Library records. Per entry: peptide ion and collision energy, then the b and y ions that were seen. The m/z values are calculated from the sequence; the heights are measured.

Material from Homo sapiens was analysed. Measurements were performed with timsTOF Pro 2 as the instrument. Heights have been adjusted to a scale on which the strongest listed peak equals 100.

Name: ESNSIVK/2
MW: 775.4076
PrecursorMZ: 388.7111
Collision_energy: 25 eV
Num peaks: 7
246.181 72 y2
359.265 62 y3
446.297 100 y4
531.241 27 b5
560.340 80 y5
630.309 12 b6
647.372 75 y6

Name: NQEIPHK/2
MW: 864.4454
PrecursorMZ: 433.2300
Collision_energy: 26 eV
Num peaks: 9
243.109 26 b2
284.172 19 y2
372.151 28 b3
381.224 100 y3
485.235 27 b4
494.309 10 y4
623.351 83 y5
719.347 22 b6
751.410 60 y6

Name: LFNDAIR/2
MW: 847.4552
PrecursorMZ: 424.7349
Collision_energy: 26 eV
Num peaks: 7
288.203 4 y2
359.240 25 y3
474.267 8 y4
490.230 7 b4
561.267 6 b5
588.310 100 y5
735.378 66 y6

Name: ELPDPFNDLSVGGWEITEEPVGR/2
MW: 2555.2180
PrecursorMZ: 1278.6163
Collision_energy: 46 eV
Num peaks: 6
557.304 72 y5
686.347 48 y6
787.394 100 y7
900.479 58 y8
928.405 64 b8
1029.521 16 y9

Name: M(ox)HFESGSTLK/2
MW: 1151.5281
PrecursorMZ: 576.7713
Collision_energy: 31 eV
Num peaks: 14
285.102 46 b2
361.245 49 y3
432.170 31 b3
448.277 78 y4
505.298 30 y5
561.213 36 b4
648.245 44 b5
705.266 30 b6
721.373 86 y7
792.298 52 b7
868.441 100 y8
893.346 7 b8
1005.500 16 y9
1006.430 31 b9

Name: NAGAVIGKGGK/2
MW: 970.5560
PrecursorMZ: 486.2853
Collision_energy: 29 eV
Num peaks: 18
186.087 2 b2
204.134 1 y2
243.109 8 b3
261.156 8 y3
314.146 12 b4
389.251 5 y4
413.214 5 b5
446.272 48 y5
526.298 3 b6
559.356 54 y6
583.320 1 b7
658.425 50 y7
711.415 2 b8
729.462 22 y8
768.436 1 b9
786.483 100 y9
825.458 1 b10
857.520 8 y10

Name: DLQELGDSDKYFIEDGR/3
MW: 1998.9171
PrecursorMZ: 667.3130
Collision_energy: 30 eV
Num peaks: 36
229.118 32 b2
232.140 30 y2
238.609 22 y4²⁺
347.167 18 y3
357.177 32 b3
450.217 25 y7²⁺
476.210 30 y4
486.219 35 b4
551.257 21 b10²⁺
571.777 37 y9²⁺
589.294 23 y5
599.304 18 b5
615.293 22 y10²⁺
632.788 24 b11²⁺
656.325 19 b6
672.807 63 y11²⁺
701.318 86 y12²⁺
706.322 19 b12²⁺
736.362 55 y6
757.860 100 y13²⁺
762.865 24 b13²⁺
771.352 25 b7
822.381 84 y14²⁺
827.386 8 b14²⁺
858.384 28 b8
886.410 41 y15²⁺
899.426 20 y7
942.952 20 y16²⁺
973.411 11 b9
1027.521 14 y8
1101.506 22 b10
1142.548 25 y9
1229.580 8 y10
1264.569 28 b11
1411.638 11 b12
1514.712 17 y13

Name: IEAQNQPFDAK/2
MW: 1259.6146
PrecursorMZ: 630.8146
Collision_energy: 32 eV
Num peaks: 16
218.150 41 y2
243.134 40 b2
314.171 38 b3
333.177 19 y3
480.245 26 y4
556.273 22 b5
577.298 100 y5
684.331 38 b6
705.357 42 y6
781.384 15 b7
819.400 46 y7
928.452 26 b8
947.458 77 y8
1018.495 75 y9
1043.479 12 b9
1147.538 42 y10

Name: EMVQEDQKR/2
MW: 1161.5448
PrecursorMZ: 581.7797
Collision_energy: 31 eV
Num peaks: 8
261.090 47 b2
431.272 41 y3
488.217 12 b4
546.299 45 y4
617.260 23 b5
675.342 50 y5
803.401 100 y6
902.469 52 y7

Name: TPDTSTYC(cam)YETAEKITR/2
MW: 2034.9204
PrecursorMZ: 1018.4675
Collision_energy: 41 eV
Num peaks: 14
314.135 57 b3
389.251 57 y3
502.214 78 b5
517.346 100 y4
603.262 35 b6
646.388 43 y5
717.425 93 y6
766.325 49 b7
818.473 62 y7
947.516 54 y8
1089.419 74 b9
1110.579 35 y9
1218.462 59 b10
1270.610 62 y10

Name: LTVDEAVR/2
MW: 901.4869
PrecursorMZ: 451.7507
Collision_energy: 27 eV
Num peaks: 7
215.139 4 b2
345.224 27 y3
429.234 6 b4
474.267 26 y4
589.294 79 y5
688.362 100 y6
789.410 7 y7

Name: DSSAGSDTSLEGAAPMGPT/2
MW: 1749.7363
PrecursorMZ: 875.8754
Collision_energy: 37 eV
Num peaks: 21
274.140 33 y3
405.180 18 y4
502.233 100 y5
505.189 50 b6
573.270 26 y6
620.216 22 b7
644.307 30 y7
701.329 54 y8
721.263 14 b8
808.296 16 b9
830.371 47 y9
921.380 18 b10
943.455 32 y10
1030.487 39 y11
1050.422 28 b11
1107.444 15 b12
1131.535 10 y12
1178.481 21 b13
1249.518 24 b14
1477.611 8 b16
1534.633 13 b17